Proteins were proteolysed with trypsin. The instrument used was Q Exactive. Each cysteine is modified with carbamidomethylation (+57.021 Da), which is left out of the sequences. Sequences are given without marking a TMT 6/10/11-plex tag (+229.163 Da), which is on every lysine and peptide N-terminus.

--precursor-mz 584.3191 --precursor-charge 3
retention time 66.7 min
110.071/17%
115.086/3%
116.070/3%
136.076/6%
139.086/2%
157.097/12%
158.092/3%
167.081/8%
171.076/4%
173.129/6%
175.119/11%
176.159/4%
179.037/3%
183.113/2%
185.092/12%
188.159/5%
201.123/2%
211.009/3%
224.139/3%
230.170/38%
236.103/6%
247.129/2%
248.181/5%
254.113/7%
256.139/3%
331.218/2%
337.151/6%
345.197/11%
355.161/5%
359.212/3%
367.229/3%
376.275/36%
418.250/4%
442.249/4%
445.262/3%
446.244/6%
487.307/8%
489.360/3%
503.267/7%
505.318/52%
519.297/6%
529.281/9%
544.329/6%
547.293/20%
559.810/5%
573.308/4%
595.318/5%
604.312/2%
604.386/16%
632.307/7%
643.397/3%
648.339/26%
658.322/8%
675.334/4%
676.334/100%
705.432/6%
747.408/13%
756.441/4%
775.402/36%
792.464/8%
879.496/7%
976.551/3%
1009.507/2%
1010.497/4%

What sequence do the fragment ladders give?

The precursor ion (m/z 584.3191, charge 3+) has a neutral mass of 1749.935 Da.

The y-ion series, read from the C-terminus, with a start of 19.018 (water plus a proton):
y1 376.275: +357.257 = K(+229.16)
y2 505.318: +129.043 = E
y3 604.386: +99.068 = V
y4 705.432: +101.046 = T
y5 792.464: +87.032 = S
y6 879.496: +87.032 = S
y7 976.551: +97.055 = P
The gap from the last y ion to the whole peptide (MH+) is 774.39, which corresponds to an open gap

b series, N-terminal end first, starting from the mass of a proton (1.007):
b1 345.197: +344.190 = D with the terminal +229.16
b2 446.244: +101.047 = T
b3 547.293: +101.049 = T
b4 676.334: +129.041 = E
b5 775.402: +99.068 = V

Peptide: DTTEVPSSTVEK | calculated mass: 1749.940 Da.

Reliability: 99%
Fragment annotation: [(376.28, "y1"), (505.32, "y2"), (604.39, "y3"), (705.43, "y4"), (792.46, "y5"), (879.50, "y6"), (976.55, "y7"), (345.20, "b1"), (446.24, "b2"), (547.29, "b3"), (676.33, "b4"), (775.40, "b5"), (487.31, "y2-H2O"), (529.28, "b3-H2O"), (658.32, "b4-H2O"), (418.25, "a2"), (519.30, "a3"), (648.34, "a4"), (747.41, "a5"), (157.10, "internal PS-CO"), (167.08, "internal PS-H2O"), (173.13, "internal TV-CO"), (183.11, "internal TV-H2O"), (185.09, "internal PS"), (201.12, "internal TV"), (230.17, "intact tag")]